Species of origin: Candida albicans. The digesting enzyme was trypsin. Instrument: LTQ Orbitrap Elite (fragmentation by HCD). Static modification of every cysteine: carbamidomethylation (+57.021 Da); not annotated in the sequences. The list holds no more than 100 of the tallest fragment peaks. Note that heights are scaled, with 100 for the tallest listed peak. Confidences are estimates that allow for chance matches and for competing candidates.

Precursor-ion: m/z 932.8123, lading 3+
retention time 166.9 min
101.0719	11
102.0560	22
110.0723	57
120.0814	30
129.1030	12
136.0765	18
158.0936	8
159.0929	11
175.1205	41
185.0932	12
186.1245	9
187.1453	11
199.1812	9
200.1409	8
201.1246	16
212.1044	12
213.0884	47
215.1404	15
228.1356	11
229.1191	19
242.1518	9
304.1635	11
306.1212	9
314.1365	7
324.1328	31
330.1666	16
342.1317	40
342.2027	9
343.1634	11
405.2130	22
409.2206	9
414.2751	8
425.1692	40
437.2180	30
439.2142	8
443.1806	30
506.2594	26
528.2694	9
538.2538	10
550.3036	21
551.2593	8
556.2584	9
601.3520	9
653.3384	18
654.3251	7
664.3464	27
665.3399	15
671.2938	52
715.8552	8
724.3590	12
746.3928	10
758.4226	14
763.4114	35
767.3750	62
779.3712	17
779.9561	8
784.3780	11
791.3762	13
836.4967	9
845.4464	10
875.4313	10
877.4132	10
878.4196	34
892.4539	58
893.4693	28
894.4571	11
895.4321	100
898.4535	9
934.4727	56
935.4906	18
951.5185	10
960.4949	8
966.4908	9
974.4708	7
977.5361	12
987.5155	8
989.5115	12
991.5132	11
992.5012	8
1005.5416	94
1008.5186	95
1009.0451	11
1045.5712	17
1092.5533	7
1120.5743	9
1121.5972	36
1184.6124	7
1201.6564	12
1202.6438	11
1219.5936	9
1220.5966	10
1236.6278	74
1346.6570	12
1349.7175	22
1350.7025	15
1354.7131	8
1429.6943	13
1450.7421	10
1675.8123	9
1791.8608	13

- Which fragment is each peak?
  * 175.1205 = y1 +R
* 304.1635 = y2 +E
* 405.2130 = y3 +T
* 506.2594 = y4 +T
* 653.3384 = y5 +F
* 767.3750 = y6 +N
* 895.4321 = y7 +Q
* 1008.5186 = y8 +I
* 1121.5972 = y9 +I
* 1236.6278 = y10 +D
* 1349.7175 = y11 +I
* 1450.7421 = y12 +T
* 1791.8608 = y15 +PDE
* 324.1328 = b3 +GEH
* 437.2180 = b4 +L
* 550.3036 = b5 +L
* 664.3464 = b6 +N
* 763.4114 = b7 +V
* 892.4539 = b8 +E
* 1005.5416 = b9 +L
* 1346.6570 = b12 +PDE
* 724.3590 = b13++ +T
* 1675.8123 = b15 +ID
* 951.5185 = b17++ +II
* 158.0936 = y1-NH3
* 877.4132 = y7-H2O
* 878.4196 = y7-NH3
* 439.2142 = y7-H2O++
* 1219.5936 = y10-NH3
* 306.1212 = b3-H2O
* 746.3928 = b7-NH3
* 875.4313 = b8-NH3
* 987.5155 = b9-H2O
* 1429.6943 = b13-H2O
* 715.8552 = b13-NH3++
* 409.2206 = a4
* 185.0932 = int. PD-CO
* 187.1453 = int. TI-CO
* 200.1409 = int. LN-CO
* 201.1246 = int. VE-CO
* 213.0884 = int. PD
* 215.1404 = int. TI
* 228.1356 = int. LN
* 229.1191 = int. VE
* 242.1518 = int. IQ
* 330.1666 = int. TID
* 342.1317 = int. PDE
* 342.2027 = int. VEL
* 343.1634 = int. NVE
* 443.1806 = int. PDET
* 671.2938 = int. PDETID
* 101.0719 = Q immonium
* 102.0560 = E immonium
* 110.0723 = H immonium
* 120.0814 = F immonium
* 1220.5966 = y10-NH3 iso1

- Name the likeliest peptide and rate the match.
  GEHLLNVELPDETIDIIQNFTTER
Confidence: confident, 99%
Also possible: none in contention

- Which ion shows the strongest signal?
  Peak at m/z 895.4321, assigned y7: the last 7 residues (QNFTTER), charge 1+.

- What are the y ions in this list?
  y1, y2, y3, y4, y5, y6, y7, y8, y9, y10, y11, y12 and y15.

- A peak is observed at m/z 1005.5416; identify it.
  m/z: 1005.5416 | Ion: b9 | Description: the first 9 residues (GEHLLNVEL), charge 1+

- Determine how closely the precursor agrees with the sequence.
  The error is +6.2 ppm relative to the theoretical m/z of 932.8065.